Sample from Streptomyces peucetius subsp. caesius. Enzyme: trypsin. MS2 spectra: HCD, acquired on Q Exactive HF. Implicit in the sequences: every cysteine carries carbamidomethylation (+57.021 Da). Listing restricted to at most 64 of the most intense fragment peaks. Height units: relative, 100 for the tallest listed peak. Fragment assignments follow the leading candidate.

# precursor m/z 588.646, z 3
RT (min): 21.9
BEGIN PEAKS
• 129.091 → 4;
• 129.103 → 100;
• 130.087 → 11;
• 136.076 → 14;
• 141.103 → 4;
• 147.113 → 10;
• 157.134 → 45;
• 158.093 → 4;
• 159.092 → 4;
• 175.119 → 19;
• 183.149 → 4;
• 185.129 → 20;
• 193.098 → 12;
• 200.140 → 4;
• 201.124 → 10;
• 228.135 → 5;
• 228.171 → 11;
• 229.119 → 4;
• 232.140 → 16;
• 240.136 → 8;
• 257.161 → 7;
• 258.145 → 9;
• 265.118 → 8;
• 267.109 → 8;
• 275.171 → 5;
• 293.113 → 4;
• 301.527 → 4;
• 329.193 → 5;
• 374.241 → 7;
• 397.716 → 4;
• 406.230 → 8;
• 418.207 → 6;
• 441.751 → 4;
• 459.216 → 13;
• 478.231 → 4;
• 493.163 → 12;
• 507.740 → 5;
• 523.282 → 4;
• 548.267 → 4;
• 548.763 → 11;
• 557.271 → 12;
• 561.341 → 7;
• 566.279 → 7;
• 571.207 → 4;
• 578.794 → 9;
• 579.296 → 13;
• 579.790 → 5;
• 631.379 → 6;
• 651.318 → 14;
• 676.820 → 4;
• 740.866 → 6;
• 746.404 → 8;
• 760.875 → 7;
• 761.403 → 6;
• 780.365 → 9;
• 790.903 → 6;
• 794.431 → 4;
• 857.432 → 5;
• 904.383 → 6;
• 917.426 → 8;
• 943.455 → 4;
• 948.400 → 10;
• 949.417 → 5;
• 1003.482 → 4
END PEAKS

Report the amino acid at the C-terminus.
Lysine, written K.

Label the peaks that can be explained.
147.113: y1
275.171: y2
374.241: y3
631.379: y5
746.404: y6
676.820: y11^2
740.866: y12^2
185.129: b2
129.103: y1-H2O
130.087: y1-NH3
257.161: y2-H2O
258.145: y2-NH3
857.432: y7-NH3
157.134: a2
478.231: int KGYE
136.076: imm. Y

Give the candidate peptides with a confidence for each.
AIVKGYEEQDEKVQK (prob. 0.99)

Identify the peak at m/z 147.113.
m/z 147.113 is assigned as y1, that is, the last residue (K), charge 1+.

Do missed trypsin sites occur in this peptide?
It contains 2, located after K4 and K12.

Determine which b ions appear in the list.
b2.